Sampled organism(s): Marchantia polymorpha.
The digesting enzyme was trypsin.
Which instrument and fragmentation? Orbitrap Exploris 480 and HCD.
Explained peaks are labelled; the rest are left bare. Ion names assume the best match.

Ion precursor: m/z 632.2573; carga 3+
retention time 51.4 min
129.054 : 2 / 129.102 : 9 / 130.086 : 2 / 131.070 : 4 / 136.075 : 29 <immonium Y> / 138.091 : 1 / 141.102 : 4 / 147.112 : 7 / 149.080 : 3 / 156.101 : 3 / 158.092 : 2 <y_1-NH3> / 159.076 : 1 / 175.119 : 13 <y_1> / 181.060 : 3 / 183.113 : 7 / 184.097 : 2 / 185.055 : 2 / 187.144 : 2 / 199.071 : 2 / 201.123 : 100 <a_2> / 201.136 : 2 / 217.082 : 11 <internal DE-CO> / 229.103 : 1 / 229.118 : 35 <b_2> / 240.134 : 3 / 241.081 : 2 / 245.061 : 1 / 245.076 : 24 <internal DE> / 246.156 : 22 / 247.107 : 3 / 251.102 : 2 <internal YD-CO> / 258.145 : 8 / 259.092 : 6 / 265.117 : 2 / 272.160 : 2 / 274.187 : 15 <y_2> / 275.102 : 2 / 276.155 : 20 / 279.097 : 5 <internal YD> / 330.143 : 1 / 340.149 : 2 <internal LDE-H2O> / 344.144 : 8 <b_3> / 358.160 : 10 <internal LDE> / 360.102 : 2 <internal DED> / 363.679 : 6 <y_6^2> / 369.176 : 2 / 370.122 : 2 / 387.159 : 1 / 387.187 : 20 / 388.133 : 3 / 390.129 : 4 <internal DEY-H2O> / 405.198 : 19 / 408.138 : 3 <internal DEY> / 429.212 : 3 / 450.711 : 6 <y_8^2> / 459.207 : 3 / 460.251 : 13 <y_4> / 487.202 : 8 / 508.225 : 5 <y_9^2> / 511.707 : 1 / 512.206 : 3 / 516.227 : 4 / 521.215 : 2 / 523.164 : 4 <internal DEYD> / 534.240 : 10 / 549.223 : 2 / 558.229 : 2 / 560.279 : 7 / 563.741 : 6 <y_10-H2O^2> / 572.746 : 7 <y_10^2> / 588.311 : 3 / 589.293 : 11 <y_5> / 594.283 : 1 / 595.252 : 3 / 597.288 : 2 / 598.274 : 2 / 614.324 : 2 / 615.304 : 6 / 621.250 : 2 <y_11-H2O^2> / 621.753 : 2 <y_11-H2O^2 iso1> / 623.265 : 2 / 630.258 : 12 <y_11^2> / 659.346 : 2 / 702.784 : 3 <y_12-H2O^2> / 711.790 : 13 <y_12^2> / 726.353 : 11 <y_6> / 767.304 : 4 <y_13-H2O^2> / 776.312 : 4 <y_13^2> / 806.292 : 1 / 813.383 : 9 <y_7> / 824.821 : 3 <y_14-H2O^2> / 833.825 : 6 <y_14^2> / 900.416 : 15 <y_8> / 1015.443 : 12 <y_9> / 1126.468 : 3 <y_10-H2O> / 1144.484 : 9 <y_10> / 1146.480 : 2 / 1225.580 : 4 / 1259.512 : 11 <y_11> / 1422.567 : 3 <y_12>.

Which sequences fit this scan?
DLDEYDEDSSHEGEVR
Conf.: high

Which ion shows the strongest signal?
m/z 201.123 represents a_2, namely the first 2 residues (DL), charge 1+, minus CO.

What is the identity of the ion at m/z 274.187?
What appears at m/z 274.187 is y_2, namely the last 2 residues (VR), charge 1+.

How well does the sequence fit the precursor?
Using the theoretical m/z of 632.2573, one obtains an error of 0.0 ppm.